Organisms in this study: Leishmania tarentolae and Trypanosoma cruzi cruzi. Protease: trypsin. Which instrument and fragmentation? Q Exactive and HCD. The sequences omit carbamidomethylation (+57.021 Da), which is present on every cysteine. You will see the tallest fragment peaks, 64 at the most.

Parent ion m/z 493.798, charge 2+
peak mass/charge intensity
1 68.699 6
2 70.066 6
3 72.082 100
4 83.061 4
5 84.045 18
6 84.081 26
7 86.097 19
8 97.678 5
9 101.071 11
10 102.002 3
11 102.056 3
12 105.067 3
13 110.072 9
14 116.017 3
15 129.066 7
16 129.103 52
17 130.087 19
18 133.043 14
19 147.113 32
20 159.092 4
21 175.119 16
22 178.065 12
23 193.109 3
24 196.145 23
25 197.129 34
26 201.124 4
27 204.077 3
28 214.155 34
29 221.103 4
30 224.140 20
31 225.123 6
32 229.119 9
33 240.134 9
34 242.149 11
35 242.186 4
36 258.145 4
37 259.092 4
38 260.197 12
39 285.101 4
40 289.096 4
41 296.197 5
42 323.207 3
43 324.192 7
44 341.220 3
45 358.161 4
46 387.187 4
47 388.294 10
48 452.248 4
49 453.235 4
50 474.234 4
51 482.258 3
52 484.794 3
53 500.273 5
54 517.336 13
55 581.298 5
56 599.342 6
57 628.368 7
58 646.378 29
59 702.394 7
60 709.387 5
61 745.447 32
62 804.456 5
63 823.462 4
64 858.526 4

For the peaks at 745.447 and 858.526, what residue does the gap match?
Measured gap 113.079 versus residue mass 113.084: a match to leucine or isoleucine (L/I).

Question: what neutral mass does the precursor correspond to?
M = (m/z − 1.00728) × 2 = 985.581 Da.

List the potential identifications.
QLVEEKLK
Estimated confidence: confident

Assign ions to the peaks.
imm(V) at 72.082 | imm(E-H2O) at 84.045 | imm(K-NH3) at 84.081 | imm(L/I) at 86.097 | a(1) at 101.071 | imm(E) at 102.056 | y(1)-H2O at 129.103 | y(1)-NH3 at 130.087 | y(1) at 147.113 | int VE-CO at 201.124 | a(2) at 214.155 | b(2)-H2O at 224.140 | b(2)-NH3 at 225.123 | int VE at 229.119 | int EK-H2O at 240.134 | b(2) at 242.149 | y(2)-H2O at 242.186 | int EK at 258.145 | int EE at 259.092 | y(2) at 260.197 | b(3)-H2O at 323.207 | b(3)-NH3 at 324.192 | b(3) at 341.220 | int VEE at 358.161 | int EEK at 387.187 | y(3) at 388.294 | b(4)-H2O at 452.248 | b(4)-NH3 at 453.235 | precursor-H2O^2 at 484.794 | int EEKL at 500.273 | y(4) at 517.336 | b(5)-H2O at 581.298 | y(5)-H2O at 628.368 | y(5) at 646.378 | b(6)-H2O at 709.387 | y(6) at 745.447 | b(7)-NH3 at 823.462 | y(7) at 858.526

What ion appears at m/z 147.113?
m/z 147.113 corresponds to y(1), i.e. the last residue (K), charge 1+.

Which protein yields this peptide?
Uncharacterized protein (LtaPh_3300100, A0A640KW45, Leishmania tarentolae), residues 273 to 280.